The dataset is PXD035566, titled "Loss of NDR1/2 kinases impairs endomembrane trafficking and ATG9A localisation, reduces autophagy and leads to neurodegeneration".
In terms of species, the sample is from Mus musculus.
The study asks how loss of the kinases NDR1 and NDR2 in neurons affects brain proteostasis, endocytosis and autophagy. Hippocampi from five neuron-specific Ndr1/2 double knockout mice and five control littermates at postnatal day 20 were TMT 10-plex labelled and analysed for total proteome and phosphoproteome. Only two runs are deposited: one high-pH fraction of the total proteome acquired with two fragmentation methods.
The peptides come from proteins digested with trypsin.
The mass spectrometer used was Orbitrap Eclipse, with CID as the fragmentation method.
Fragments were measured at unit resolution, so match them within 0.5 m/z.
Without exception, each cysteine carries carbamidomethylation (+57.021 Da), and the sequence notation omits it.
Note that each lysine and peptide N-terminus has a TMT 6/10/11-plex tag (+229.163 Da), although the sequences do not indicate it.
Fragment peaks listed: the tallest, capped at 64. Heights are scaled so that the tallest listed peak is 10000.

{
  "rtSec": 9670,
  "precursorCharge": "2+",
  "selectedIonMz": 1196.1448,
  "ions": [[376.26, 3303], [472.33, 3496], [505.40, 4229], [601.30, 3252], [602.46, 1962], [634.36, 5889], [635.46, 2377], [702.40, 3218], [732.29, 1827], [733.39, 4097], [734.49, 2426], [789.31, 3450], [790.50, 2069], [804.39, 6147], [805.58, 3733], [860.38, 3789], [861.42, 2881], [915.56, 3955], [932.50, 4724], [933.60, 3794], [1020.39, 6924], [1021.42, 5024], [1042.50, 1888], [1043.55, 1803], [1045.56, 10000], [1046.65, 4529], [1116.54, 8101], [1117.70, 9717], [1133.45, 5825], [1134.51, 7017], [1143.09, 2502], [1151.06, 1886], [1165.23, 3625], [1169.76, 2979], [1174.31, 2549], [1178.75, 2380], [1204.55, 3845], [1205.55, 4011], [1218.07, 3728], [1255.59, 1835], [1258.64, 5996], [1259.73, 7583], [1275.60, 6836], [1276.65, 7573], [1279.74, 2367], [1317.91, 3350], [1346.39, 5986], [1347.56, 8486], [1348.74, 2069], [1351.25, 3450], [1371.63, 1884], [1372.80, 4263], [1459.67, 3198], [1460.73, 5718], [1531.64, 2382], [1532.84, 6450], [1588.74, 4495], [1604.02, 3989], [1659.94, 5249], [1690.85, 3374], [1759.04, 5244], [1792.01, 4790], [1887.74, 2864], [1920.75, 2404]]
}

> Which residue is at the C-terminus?
Lysine, symbol K.

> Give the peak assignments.
376.26 → y1
505.40 → y2
634.36 → y3
733.39 → y4
804.39 → y5
932.50 → y6
1045.56 → y7
1116.54 → y8
1258.64 → y10
1371.63 → y11
1531.64 → y12
472.33 → b2
601.30 → b3
702.40 → b4
789.31 → b5
860.38 → b6
1020.39 → b7
1133.45 → b8
1204.55 → b9
1275.60 → b10
1459.67 → b12
635.46 → y3 isotope
734.49 → y4 isotope
790.50 → b5 isotope
805.58 → y5 isotope
1021.42 → b7 isotope
1046.65 → y7 isotope

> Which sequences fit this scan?
LEETSACLAAALQAVEEK - secure

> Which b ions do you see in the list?
b2, b3, b4, b5, b6, b7, b8, b9, b10 and b12.

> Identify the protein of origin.
Caskin-1 (Caskin1, Q6P9K8), residues 1372 to 1389.

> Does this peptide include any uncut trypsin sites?
There are none.

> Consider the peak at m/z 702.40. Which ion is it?
The ion observed at m/z 702.40 is b4. It represents the first 4 residues (LEET), charge 1+.